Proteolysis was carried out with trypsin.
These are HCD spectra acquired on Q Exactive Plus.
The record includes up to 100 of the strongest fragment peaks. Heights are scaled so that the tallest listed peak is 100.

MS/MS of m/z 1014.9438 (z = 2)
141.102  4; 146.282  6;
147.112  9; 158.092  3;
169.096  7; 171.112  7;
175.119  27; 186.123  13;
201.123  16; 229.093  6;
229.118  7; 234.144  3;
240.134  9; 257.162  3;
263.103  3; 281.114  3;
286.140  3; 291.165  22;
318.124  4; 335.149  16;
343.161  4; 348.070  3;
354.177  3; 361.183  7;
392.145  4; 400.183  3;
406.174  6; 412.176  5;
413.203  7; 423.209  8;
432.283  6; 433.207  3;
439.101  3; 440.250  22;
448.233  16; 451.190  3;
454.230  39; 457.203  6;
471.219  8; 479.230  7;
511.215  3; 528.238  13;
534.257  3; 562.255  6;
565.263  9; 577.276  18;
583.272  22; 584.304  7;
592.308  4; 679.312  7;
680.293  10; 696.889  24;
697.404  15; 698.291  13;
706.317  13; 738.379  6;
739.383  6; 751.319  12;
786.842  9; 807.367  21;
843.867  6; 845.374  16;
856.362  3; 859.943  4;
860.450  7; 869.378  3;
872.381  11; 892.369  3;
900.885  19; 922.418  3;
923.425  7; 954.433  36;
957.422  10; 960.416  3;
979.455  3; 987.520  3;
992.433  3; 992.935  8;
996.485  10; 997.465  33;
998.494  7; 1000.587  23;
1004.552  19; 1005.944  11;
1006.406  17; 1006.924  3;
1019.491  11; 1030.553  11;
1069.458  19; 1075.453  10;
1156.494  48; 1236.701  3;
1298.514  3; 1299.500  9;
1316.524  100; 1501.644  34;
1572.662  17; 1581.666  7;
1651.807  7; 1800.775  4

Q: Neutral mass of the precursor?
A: The expression (m/z − 1.00728) × 2 evaluates to 2027.873 Da.

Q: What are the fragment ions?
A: y1-NH3 (158.09); int(LG) (171.11); y1 (175.12); a2 (201.12); int(GGN) (229.09); b2 (229.12); int(AK[Carbamidomethyl]) (257.16); int(DF) (263.10); b3 (286.14); y2-NH3 (318.12); y2 (335.15); b4 (343.16); y3 (448.23); b5 (457.20); b6-NH3 (511.22); b6 (528.24); y4 (577.28); y5 (706.32); y11^2 (751.32); y12^2 (786.84); y6 (807.37); y13^2 (843.87); b8-NH3 (856.36); y14^2 (872.38); y15-NH3^2 (892.37); y15^2 (900.89); y7 (954.43); y16^2 (957.42); b9 (960.42); p-H2O^2 (1005.94); y8 (1069.46); b10 (1075.45); y9 (1156.49); y10-H2O (1298.51); y10-NH3 (1299.50); y10 (1316.52); y11 (1501.64); y12 (1572.66); y15 (1800.78)

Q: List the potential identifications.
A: DLGGNAK[Carbamidomethyl]C[Carbamidomethyl]SDFTEEIC[Carbamidomethyl]R
Confidence: 90%
Other candidates: none

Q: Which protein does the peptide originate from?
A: Isocitrate dehydrogenase [NAD] subunit alpha, mitochondrial (Idh3a, Q9D6R2), residues 344 to 360.

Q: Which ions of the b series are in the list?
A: b2, b3, b4, b5, b6, b9 and b10.

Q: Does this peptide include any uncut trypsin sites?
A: Count: 0.